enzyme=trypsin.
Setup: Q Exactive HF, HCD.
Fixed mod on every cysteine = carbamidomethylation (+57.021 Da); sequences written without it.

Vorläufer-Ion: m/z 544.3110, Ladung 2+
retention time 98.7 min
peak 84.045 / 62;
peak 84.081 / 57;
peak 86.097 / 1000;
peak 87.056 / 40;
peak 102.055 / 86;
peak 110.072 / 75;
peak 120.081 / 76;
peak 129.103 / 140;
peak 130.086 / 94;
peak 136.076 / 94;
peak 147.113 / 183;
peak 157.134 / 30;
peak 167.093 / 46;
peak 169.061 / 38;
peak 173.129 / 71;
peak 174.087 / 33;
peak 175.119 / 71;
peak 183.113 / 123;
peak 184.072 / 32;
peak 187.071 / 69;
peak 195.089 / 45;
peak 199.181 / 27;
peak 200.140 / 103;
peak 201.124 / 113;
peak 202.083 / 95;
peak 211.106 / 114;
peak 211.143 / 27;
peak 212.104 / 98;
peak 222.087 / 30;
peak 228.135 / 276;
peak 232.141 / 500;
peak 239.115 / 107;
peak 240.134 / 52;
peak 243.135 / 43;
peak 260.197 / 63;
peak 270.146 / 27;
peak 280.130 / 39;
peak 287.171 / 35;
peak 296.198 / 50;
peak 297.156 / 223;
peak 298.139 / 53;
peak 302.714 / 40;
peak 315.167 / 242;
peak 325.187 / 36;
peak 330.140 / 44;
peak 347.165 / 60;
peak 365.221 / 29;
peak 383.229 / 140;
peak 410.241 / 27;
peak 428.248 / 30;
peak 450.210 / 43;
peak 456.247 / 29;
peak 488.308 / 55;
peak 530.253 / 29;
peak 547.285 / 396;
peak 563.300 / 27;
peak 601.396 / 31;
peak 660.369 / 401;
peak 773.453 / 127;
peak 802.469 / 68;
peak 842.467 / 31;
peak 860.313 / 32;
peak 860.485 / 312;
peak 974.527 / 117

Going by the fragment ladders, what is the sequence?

The precursor's neutral mass is 1086.607 Da, given m/z 544.3110 and charge 2+.

y ladder from the C-terminus, baseline water + proton = 19.018:
y1 175.119: +156.101 = R
y2 232.141: +57.022 = G
y3 347.165: +115.024 = D
y5 547.285: +200.120 = tentatively L/I + S, or T + V, order unknown
y6 660.369: +113.084 = L/I
y7 773.453: +113.084 = L/I
y8 860.485: +87.032 = S
y9 974.527: +114.042 = N
Step from the final y ion to the whole peptide (MH+): 113.09 = L/I

Reading from the N-terminal end, the b series starts at a proton (1.007):
b2 228.135: +227.128 = tentatively A + R, or L/I + N, or Q + V, order unknown
b3 315.167: +87.032 = S
b4 428.248: +113.081 = L/I

Partial sequence: LNSLL<gap 200.120>DGR. Each L may be isoleucine.

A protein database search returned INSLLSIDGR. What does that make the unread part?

SI accounts for the 200.120 gap (calc. 200.116).
Whole peptide: calculated 1086.603 Da, measured 1086.607.

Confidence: 99%
Annotated peaks:
imm(L/I): 86.097
imm(N): 87.056
int(SL-CO): 173.129
int(NS-CO): 174.087
y1: 175.119
int(SL-H2O): 183.113
int(NS-H2O): 184.072
a2: 200.140
int(SL): 201.124
int(NS): 202.083
b2-NH3: 211.106
b2: 228.135
y2: 232.141
a3: 287.171
b3-H2O: 297.156
b3-NH3: 298.139
b3: 315.167
y3-NH3: 330.140
y3: 347.165
b4-H2O: 410.241
b4: 428.248
y5-NH3: 530.253
y5: 547.285
y6: 660.369
y7: 773.453
y8-H2O: 842.467
y8: 860.485
y9: 974.527